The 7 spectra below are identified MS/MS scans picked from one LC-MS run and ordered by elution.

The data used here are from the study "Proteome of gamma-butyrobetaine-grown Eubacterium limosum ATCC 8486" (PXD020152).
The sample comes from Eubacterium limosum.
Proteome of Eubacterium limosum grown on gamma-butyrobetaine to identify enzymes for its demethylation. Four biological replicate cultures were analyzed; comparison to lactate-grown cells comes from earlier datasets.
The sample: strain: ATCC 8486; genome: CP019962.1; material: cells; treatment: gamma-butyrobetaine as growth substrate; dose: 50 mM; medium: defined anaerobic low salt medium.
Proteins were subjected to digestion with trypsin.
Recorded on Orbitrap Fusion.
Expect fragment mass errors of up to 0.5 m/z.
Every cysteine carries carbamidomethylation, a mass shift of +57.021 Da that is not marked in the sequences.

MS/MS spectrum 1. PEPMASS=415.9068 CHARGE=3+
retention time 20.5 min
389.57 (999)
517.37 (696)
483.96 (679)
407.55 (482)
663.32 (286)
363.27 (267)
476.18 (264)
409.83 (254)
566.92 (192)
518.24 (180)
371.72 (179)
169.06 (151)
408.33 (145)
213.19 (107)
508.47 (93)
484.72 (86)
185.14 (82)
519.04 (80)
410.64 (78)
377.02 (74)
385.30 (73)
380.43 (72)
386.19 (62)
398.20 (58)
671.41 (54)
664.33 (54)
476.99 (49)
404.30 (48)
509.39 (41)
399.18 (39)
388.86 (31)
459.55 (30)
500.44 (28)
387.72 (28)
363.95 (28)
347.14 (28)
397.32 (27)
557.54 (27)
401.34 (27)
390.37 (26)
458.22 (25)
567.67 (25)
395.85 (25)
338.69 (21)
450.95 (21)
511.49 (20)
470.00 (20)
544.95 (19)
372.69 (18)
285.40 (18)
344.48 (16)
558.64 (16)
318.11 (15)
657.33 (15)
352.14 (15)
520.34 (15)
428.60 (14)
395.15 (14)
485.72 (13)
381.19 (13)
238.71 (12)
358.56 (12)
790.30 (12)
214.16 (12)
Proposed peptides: {"IVDKNTVEVTK": "confident"}
Molecular formula: C54H96N14O19 | Monoisotopic mass: 1244.6976 Da
Ion assignments:
* 185.14 = a2
* 213.19 = b2
* 338.69 = y6^2
* 347.14 = y3
* 395.85 = y7^2
* 458.22 = y4-18
* 476.18 = y4
* 476.99 = y4+i
* 508.47 = y9-18^2
* 517.37 = y9^2
* 566.92 = y10^2
* 671.41 = b6

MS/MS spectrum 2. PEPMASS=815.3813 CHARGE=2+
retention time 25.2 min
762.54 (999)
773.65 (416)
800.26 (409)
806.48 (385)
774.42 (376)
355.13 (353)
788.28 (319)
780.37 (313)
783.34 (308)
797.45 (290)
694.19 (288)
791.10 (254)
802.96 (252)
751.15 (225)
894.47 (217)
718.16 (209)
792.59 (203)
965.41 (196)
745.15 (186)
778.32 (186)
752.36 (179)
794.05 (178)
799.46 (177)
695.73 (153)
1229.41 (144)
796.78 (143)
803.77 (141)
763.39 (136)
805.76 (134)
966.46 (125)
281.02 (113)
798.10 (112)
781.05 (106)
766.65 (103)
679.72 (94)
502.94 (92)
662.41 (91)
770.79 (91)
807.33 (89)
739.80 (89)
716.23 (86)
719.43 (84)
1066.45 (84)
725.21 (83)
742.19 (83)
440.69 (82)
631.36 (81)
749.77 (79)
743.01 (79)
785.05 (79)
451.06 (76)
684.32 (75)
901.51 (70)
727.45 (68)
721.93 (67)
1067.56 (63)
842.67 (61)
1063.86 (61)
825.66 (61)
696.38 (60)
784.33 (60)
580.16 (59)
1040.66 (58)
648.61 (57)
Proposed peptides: {"LTGEYTASINCASSR": "probable"}
Molecular formula: C66H108N20O26S | Monoisotopic mass: 1628.7464 Da
Ion assignments:
* 580.16 = y5
* 679.72 = y12^2
* 694.19 = y6
* 718.16 = b7-18
* 749.77 = y14-18^2
* 806.48 = precursor-18^2
* 894.47 = y8
* 965.41 = y9
* 966.46 = y9+i
* 1066.45 = y10
* 1067.56 = y10+i
* 1229.41 = y11

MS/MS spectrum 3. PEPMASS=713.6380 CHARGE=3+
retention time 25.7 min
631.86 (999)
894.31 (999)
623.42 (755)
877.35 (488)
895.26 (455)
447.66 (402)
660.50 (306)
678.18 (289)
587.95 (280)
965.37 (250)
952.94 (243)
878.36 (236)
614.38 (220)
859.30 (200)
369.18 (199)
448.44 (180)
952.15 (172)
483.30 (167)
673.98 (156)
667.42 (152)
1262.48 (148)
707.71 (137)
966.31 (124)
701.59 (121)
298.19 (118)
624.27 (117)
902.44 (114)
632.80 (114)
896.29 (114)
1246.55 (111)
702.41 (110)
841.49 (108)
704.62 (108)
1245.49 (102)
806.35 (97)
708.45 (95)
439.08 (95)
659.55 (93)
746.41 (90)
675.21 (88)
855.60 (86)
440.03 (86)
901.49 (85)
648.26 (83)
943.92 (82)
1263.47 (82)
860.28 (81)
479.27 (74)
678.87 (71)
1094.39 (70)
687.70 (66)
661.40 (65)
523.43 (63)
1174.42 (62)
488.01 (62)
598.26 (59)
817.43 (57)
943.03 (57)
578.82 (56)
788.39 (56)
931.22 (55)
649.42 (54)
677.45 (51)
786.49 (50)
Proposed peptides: {"QVMASMSAAPAEAPSCACGDK": "probable"}
Molecular formula: C84H139N25O32S4 | Monoisotopic mass: 2137.8901 Da
Ion assignments:
* 447.66 = y8^2
* 483.30 = y9^2
* 488.01 = b10^2
* 523.43 = b11^2
* 578.82 = b12-18^2
* 587.95 = b12^2
* 614.38 = b13-18^2
* 623.42 = b13^2
* 631.86 = y12^2
* 648.26 = b6
* 667.42 = y13^2
* 707.71 = precursor-18^3
* 746.41 = y15^2
* 786.49 = b16-18^2
* 788.39 = b8-18
* 806.35 = b8
* 855.60 = y17^2
* 859.30 = b9-18
* 860.28 = b9-18+i
* 877.35 = b9
* 878.36 = b9+i
* 894.31 = y8
* 895.26 = y8+i
* 965.37 = y9
* 966.31 = y9+i
* 1094.39 = y10
* 1174.42 = b12
* 1245.49 = b13
* 1262.48 = y12
* 1263.47 = y12+i

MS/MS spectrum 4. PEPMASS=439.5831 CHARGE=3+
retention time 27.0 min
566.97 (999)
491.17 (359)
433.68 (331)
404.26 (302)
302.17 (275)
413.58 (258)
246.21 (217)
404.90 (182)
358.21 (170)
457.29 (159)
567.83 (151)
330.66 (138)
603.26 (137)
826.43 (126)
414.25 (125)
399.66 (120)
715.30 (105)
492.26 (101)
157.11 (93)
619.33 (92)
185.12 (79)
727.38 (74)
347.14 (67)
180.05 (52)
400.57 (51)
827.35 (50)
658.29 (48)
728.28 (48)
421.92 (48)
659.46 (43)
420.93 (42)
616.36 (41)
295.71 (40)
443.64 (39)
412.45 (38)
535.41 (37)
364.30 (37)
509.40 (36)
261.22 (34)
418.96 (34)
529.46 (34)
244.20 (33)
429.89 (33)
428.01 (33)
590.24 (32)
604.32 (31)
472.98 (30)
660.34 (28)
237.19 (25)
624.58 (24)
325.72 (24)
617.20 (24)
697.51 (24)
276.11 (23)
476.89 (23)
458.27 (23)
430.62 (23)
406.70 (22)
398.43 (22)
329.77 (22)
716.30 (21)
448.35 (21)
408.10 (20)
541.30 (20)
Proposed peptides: {"AIDKLWVSGATR": "confident"}
Molecular formula: C59H97N17O17 | Monoisotopic mass: 1315.7248 Da
Ion assignments:
* 157.11 = a2 or y1-18
* 185.12 = b2
* 246.21 = y5^2
* 276.11 = y2
* 295.71 = y6^2
* 347.14 = y3
* 364.30 = b6^2
* 404.26 = y4
* 404.90 = b7-18^2
* 413.58 = b7^2
* 433.68 = precursor-18^3
* 457.29 = b8^2
* 491.17 = y5
* 492.26 = y5+i
* 509.40 = y9^2
* 541.30 = b5
* 566.97 = y10^2
* 590.24 = y6
* 727.38 = b6
* 826.43 = b7
* 827.35 = b7+i

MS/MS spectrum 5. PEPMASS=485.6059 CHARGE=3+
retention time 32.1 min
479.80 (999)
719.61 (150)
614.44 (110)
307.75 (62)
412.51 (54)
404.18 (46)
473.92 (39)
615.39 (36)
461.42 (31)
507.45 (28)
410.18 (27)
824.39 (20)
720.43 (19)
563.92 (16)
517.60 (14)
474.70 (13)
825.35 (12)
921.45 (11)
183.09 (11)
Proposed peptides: {"QVTLHFDPLGSLK": "probable"}
Molecular formula: C67H107N17O19 | Monoisotopic mass: 1453.7929 Da
Ion assignments:
* 307.75 = y6^2
* 404.18 = y4
* 410.18 = y11^3
* 412.51 = b7-18^2
* 479.80 = precursor-18^3
* 507.45 = y9^2
* 614.44 = y6 or y11^2

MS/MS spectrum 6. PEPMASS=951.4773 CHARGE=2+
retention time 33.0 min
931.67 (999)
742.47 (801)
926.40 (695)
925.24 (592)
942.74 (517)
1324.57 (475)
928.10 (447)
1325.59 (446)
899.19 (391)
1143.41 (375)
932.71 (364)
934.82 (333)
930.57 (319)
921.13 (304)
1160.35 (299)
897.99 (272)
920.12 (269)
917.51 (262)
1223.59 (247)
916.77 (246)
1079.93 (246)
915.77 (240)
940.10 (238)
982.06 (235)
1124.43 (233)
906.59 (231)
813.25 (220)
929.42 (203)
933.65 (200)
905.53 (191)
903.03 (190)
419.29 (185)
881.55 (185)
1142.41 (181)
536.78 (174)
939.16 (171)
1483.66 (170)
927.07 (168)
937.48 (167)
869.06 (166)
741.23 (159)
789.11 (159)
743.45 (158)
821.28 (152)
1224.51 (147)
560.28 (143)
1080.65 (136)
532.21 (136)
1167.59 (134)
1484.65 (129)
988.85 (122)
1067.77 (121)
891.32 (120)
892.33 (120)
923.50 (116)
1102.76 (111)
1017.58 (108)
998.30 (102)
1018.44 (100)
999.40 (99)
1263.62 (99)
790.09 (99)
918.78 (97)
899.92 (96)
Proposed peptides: {"NYNSVTGSSSYPIIMIR": "confident"}
Molecular formula: C83H132N22O27S | Monoisotopic mass: 1900.9353 Da
Ion assignments:
* 419.29 = y3
* 532.21 = y4
* 560.28 = b5-18
* 742.47 = y6
* 743.45 = y6+i
* 905.53 = y7
* 942.74 = precursor-18^2
* 1142.41 = b11-18
* 1143.41 = b11-17
* 1160.35 = b11
* 1223.59 = y11
* 1224.51 = y11+i
* 1324.57 = y12
* 1325.59 = y12+i
* 1483.66 = b14
* 1484.65 = b14+i

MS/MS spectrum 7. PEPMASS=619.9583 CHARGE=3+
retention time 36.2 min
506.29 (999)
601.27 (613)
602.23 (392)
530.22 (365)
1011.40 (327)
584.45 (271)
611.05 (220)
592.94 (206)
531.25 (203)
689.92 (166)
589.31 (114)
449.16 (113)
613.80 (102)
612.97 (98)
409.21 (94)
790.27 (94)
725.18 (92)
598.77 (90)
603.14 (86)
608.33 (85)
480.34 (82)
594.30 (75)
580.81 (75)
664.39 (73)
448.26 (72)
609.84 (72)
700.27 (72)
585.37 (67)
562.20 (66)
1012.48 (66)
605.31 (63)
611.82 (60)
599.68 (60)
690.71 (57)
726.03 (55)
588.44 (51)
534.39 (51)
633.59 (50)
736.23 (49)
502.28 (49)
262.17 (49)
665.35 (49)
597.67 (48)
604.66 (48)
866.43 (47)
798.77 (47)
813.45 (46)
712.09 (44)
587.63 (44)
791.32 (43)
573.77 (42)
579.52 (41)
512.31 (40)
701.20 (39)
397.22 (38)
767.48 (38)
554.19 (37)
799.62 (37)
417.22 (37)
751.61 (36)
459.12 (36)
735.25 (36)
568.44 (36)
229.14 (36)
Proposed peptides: {"FNDEVMVETEAIAFDK": "confident"}
Molecular formula: C82H124N18O29S | Monoisotopic mass: 1856.8502 Da
Ion assignments:
* 409.21 = y3
* 480.34 = y4
* 506.29 = b4
* 512.31 = y9^2
* 605.31 = b5
* 664.39 = y6
* 689.92 = b12^2
* 725.18 = b13^2
* 736.23 = b6